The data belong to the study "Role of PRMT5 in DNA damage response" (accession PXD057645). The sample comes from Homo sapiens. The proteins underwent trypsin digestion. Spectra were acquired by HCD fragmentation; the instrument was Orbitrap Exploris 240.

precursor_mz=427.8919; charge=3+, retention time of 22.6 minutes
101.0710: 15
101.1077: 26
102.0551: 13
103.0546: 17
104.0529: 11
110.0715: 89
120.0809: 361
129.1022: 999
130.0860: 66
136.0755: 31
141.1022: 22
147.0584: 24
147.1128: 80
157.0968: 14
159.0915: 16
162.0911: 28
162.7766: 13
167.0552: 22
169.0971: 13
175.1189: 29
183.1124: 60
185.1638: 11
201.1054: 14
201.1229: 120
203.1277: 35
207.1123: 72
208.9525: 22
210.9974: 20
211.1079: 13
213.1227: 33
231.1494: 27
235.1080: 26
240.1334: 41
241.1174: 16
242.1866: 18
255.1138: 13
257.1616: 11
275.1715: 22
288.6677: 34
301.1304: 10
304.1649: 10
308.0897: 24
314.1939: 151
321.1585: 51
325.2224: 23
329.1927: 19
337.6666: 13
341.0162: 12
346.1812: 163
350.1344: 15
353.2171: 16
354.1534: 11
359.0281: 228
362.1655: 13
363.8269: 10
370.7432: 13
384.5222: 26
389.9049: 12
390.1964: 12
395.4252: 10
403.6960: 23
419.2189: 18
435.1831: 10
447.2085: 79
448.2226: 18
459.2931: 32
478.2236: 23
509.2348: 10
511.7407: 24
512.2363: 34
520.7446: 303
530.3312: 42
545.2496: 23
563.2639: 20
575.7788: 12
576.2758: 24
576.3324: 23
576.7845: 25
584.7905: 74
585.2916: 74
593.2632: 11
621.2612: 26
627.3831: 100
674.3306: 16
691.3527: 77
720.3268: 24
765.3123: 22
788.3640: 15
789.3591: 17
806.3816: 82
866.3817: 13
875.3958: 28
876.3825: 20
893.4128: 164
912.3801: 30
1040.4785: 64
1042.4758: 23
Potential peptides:
1. IKFSDDRVC[Propionamide]K (prob. 0.90)
Elemental formula: C55H92N16O17S
Theoretical neutral mass: 1280.6547 Da
Precursor mass error: -0.7 ppm
Explained intensity: 61%
Taxon: Homo sapiens
Peak assignments: y1-18 (129.10), imm(F) (120.08), y8^2 (520.74), y7 (893.41), y5^2 (346.18), y6 (806.38), y1 (147.11), y7^2 (447.21), y5 (691.35), y9^2 13C (585.29), y9^2 (584.79), y1-17 (130.09), y8 (1040.48), y2 (321.16), y4^2 (288.67), y8-17^2 (512.24), y7-18 (875.40), imm(K) (101.11), y9-17^2 (576.28), y8-18^2 (511.74), y4 (576.33), y6^2 (403.70), internal DRVC[Propionamide] (545.25), y7-17 (876.38), b2 (242.19), y6-17 (789.36), y5-17 (674.33), y6-18 (788.36), internal FSD (350.13), y5-17^2 (337.67), y9^3 (390.20)